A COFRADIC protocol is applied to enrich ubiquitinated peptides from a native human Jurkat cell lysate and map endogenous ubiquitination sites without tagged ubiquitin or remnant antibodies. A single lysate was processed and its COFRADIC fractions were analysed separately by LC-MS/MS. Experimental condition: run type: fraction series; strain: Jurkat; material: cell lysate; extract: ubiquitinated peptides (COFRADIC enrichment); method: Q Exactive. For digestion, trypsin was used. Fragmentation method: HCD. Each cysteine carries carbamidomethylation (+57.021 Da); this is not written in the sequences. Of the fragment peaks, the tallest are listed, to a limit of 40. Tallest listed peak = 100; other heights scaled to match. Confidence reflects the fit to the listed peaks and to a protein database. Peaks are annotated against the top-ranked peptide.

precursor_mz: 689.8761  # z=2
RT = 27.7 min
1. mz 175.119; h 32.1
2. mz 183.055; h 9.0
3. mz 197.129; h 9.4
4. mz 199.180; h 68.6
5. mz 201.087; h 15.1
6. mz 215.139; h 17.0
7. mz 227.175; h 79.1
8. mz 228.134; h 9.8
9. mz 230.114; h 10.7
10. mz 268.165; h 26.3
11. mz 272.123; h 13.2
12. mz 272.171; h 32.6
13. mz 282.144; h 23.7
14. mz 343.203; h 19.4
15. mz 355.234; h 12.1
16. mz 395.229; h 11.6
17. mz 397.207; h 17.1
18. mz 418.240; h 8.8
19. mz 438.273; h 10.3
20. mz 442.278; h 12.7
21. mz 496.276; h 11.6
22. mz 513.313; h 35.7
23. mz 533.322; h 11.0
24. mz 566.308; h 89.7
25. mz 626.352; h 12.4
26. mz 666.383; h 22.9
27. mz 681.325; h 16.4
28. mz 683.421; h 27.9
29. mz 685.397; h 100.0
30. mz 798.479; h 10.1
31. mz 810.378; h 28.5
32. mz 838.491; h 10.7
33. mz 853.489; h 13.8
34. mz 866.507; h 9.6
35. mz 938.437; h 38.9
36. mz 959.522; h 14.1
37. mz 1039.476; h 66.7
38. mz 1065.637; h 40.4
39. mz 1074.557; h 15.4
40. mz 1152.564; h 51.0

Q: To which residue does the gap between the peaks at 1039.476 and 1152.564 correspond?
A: gap=113.088; residue=leucine or isoleucine (L/I); residue mass=113.084

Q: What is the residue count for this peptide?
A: Its length is 11 residues.

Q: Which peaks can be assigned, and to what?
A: y1 175.12, int LT-H2O 197.13, a2 199.18, int LT 215.14, b2 227.18, int TQ 230.11, y4 566.31, y6 810.38, y7 938.44, y8 1039.48, y9 1152.56

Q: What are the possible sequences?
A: ILLTQEN(deam)PFFR [0.90]

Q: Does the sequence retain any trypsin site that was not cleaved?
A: No, none.

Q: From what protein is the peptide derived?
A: RNA cytosine C(5)-methyltransferase NSUN2 (NSUN2, Q08J23), residues 629 to 639.

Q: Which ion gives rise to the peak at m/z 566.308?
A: Identity of m/z 566.308: y4 - the last 4 residues (PFFR), charge 1+.

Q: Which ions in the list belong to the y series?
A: y1, y4, y6, y7, y8 and y9.